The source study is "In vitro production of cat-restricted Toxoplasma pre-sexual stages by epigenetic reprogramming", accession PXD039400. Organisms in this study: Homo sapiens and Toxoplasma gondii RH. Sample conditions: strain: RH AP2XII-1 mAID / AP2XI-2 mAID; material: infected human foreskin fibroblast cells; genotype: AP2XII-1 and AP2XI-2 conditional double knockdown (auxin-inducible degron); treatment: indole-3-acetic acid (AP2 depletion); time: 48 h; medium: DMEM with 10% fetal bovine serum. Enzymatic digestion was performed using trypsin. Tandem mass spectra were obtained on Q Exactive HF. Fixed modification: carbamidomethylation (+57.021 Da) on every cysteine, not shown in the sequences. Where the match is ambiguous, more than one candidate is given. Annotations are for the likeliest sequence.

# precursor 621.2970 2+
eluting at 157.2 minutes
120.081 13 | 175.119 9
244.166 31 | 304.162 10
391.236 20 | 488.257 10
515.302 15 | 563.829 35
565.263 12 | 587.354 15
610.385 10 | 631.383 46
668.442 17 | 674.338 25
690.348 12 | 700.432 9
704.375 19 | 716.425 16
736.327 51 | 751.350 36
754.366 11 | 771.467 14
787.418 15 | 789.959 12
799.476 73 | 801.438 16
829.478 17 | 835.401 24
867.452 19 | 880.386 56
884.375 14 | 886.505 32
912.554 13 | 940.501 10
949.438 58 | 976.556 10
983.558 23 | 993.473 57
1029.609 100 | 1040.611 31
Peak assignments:
120.081	imm. F
565.263	y5
751.350	y6
880.386	y7
993.473	y8
Suggested sequence: FTIEWMEASK [90%]
Mods: none
Monoisotopic mass: 1240.5798 Da
Precursor mass error: -0.3 ppm
Order taken from the database: F1-T2, M6-K10
Probably mixed in: KELLFPAINVNDCVTK, charge 3, m/z 621.00; its peaks: b5 631.383, y6 736.327, b7 799.476, y7 835.401, b8 912.554, y8 949.438